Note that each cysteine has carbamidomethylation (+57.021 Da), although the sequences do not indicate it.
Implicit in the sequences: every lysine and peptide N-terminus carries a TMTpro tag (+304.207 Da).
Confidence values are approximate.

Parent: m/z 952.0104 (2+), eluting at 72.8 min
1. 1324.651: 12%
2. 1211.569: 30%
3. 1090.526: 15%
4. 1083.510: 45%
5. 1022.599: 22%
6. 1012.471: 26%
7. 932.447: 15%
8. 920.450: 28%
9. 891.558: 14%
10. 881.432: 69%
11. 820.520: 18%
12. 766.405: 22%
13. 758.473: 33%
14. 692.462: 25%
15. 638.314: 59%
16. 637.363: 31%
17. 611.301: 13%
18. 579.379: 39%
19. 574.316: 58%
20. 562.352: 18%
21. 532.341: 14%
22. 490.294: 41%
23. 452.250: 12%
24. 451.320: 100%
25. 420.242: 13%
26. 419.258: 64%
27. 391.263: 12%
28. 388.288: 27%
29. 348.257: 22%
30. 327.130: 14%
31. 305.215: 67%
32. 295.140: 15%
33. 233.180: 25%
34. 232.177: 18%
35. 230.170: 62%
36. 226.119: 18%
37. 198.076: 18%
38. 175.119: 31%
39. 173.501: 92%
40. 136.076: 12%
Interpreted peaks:
451.320 → y1 +K
579.379 → y2 +Q
692.462 → y3 +L
820.520 → y4 +Q
891.558 → y5 +A
1022.599 → y6 +M
419.258 → b1 +N
490.294 → b2 +A
637.363 → b3 +F
766.405 → b4 +E
881.432 → b5 +D
1012.471 → b6 +M
1083.510 → b7 +A
1211.569 → b8 +Q
1324.651 → b9 +L
562.352 → y2-NH3
391.263 → a1
305.215 → intact tag
Putative peptide: NAFEDMAQLQK, good
PTMs: only the fixed ones | Mass error: -5.5 ppm | Share of listed intensity explained: 52% | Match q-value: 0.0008 | Protein match: Amphoterin-induced protein 1 (Amigo1, Q80ZD7) | Location: 152-162 | Order not shown by the fragments: none

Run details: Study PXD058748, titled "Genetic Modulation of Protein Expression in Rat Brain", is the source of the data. In terms of species, the sample is from Rattus norvegicus. Recorded for this sample: material: whole brain. Proteins were digested with trypsin. Mass spectrometer: Orbitrap Fusion. Fragmentation method: HCD.